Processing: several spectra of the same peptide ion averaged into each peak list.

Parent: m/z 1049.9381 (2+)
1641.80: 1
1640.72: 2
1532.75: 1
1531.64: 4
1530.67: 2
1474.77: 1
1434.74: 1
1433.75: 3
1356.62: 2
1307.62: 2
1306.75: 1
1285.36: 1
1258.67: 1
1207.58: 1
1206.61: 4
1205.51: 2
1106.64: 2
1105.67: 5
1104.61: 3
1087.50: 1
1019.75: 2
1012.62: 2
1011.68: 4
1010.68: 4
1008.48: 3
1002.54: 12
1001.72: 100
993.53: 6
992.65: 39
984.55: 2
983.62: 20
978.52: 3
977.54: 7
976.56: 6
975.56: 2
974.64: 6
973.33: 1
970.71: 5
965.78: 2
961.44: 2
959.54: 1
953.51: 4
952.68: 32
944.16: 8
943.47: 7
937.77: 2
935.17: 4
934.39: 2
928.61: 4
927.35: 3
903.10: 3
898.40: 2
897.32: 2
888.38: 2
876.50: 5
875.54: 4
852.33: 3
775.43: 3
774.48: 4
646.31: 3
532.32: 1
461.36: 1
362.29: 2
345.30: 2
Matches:
1. GAS[Phospho]TTAGS[Phospho]TTGATTGANAVQSK | 35%
2. GAST[Phospho]TAGS[Phospho]TTGATTGANAVQSK | 15%
3. GASTT[Phospho]AGS[Phospho]TTGATTGANAVQSK | 10%
4. GAS[Phospho]TT[Phospho]AGSTTGATTGANAVQSK | 10%
5. another sequence or form | 30%
The site of the modification is ambiguous.
Matched peaks under the best match:
| m/z | ion |
|---|---|
| 362.29 | y3 |
| 461.36 | y4 |
| 532.32 | y5 |
| 646.31 | y6 |
| 774.48 | y8 |
| 875.54 | y9 |
| 976.56 | y10 |
| 1104.61 | y12 |
| 1205.51 | y13 |
| 876.50 | b9-H2O |
| 897.32 | b10-H3PO4 |
| 1206.61 | b13-H2O |
| 1307.62 | b14-H2O |
| 1207.58 | b13-H2O M+1 |

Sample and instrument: The specimen is from Plasmodium falciparum. How were the ions fragmented? By CID. Fragment tolerance: 0.5 m/z.